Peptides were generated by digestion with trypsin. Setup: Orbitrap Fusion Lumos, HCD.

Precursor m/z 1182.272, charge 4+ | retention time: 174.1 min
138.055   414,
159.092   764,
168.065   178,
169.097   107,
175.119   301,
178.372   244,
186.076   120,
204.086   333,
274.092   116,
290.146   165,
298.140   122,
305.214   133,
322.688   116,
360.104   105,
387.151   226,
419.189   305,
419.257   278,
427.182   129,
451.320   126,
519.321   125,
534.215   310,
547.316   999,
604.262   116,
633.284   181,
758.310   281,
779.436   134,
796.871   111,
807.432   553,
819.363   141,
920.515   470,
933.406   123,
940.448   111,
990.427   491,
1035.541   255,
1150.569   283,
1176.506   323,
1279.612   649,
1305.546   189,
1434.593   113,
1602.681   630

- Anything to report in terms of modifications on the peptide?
  Yes, modified as follows: a TMTpro tag on the N-terminus.

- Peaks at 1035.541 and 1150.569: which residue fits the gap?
  The interval measures 115.028 and matches aspartate (D), residue mass 115.027.

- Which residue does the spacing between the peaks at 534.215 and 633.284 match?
  Difference 99.069, in line with valine (V) (residue mass 99.068).

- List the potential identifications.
  [+304.2071]-NQPYIDDEWSGLNGLSSADPSSDWNAPAEEWGNWVDEDR, probability 99%

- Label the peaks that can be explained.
  imm W 159.092 | int. AP 169.097 | y1 175.119 | y2 290.146 | int. PAE 298.140 | cleaved tag 305.214 | int. DDE 360.104 | int. DPSS 387.151 | y3 419.189 | b1 419.257 | int. PAEE 427.182 | a2 519.321 | y4 534.215 | b2 547.316 | int. PYIDD 604.262 | y5 633.284 | a4 779.436 | b4 807.432 | y6 819.363 | b5 920.515 | y7 933.406 | y8 990.427 | b6 1035.541 | b7 1150.569 | y9 1176.506 | b8 1279.612 | y10 1305.546 | y11 1434.593 | y13 1602.681